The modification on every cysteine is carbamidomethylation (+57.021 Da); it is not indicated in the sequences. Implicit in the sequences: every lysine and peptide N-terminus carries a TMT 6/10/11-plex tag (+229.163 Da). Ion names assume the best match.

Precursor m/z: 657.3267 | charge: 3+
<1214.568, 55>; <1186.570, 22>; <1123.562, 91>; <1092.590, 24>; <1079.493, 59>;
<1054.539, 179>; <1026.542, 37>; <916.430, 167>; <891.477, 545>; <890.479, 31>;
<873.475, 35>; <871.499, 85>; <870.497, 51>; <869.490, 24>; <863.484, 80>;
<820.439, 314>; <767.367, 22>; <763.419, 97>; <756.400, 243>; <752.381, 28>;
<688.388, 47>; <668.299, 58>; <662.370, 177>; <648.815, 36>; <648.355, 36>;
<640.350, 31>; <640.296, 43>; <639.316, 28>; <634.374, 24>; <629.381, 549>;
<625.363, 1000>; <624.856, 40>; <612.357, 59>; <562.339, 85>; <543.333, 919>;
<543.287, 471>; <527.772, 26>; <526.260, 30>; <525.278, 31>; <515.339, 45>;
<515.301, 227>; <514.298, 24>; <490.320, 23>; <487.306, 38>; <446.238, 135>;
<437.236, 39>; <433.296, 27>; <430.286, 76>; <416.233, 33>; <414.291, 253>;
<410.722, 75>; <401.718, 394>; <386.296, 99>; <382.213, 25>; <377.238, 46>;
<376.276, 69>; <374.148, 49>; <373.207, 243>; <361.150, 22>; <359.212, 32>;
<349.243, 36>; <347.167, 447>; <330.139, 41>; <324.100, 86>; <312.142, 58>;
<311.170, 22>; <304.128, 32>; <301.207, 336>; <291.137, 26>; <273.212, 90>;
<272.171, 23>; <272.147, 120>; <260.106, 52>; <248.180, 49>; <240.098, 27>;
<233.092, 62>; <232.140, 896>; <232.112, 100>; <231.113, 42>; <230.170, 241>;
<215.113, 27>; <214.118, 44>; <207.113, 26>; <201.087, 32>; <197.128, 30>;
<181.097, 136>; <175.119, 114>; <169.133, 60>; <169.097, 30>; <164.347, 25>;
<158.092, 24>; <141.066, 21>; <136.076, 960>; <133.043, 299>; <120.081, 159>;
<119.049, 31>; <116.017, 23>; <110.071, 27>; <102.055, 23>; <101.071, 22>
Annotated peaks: 175.12 [y1 +R], 232.14 [y2 +G], 347.17 [y3 +N[Deamidated]], 446.24 [y4 +V], 543.29 [y5 +P], 272.15 [y5 2+], 756.40 [y7 +VN], 916.43 [y8 +C], 1079.49 [y9 +Y], 359.21 [b1 +E], 416.23 [b2 +G], 515.30 [b3 +V], 662.37 [b4 +F], 763.42 [b5 +T], 820.44 [b6 +G], 891.48 [b7 +A], 1054.54 [b8 +Y], 1214.57 [b9 +C], 158.09 [y1-NH3], 215.11 [y2-NH3], 330.14 [y3-NH3], 526.26 [y5-NH3], 487.31 [a3], 634.37 [a4], 863.48 [a7], 1026.54 [a8], 1186.57 [a9], 169.13 [int(PV-CO)], 197.13 [int(PV)], 214.12 [int(VN)], 232.11 [int(CV-CO)], 260.11 [int(CV)], 311.17 [int(VNP)], 324.10 [int(YC)], 374.15 [int(CVN)], 102.06 [immonium E], 120.08 [immonium F], 133.04 [immonium C(cam)], 136.08 [immonium Y], 230.17 [whole tag]
Shortlist: {"EGVFTGAYCVNPVN[Deamidated]GR": 0.99}
PTMs: deamidation on N14
Error: +0.8 ppm
Share of listed intensity explained: 53%
Species: Oceanidesulfovibrio marinus
Order not shown by the fragments: V10-N11

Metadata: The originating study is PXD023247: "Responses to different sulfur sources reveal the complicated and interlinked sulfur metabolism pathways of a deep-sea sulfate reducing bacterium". The analysed material came from Oceanidesulfovibrio marinus. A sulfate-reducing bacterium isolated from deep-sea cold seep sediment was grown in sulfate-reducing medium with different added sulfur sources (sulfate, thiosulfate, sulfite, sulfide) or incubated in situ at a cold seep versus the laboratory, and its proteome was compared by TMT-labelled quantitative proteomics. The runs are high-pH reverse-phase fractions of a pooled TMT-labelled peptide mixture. The sample: run type: fraction series; strain: CS1; material: cells. The sample was digested using trypsin. Spectra were recorded on Q Exactive Plus using HCD fragmentation.